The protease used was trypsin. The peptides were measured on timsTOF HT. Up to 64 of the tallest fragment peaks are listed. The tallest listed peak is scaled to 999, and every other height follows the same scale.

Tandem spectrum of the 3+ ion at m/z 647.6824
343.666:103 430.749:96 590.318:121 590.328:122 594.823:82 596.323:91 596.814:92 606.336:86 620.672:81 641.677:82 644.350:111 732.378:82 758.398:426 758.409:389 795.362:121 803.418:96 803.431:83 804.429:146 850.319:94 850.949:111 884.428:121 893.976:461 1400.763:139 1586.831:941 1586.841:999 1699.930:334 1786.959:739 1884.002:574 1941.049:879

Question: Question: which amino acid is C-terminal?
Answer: K = lysine.

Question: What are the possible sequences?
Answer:
1) GPSLADLVAKADAAANDTLK (99%)

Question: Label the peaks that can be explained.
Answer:
590.318 → y5
594.823 → y12(2+)
596.323 → b13-H2O(2+)
596.814 → b13-NH3(2+)
641.677 → prec-H2O(3+)
644.350 → y13(2+)
732.378 → y7
758.409 → y15(2+)
803.431 → y8
893.976 → y18(2+)
1400.763 → y14
1586.841 → y16
1699.930 → y17
1786.959 → y18
1884.002 → y19

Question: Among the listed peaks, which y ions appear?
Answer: y5, y7, y8, y12, y13, y14, y15, y16, y17, y18 and y19.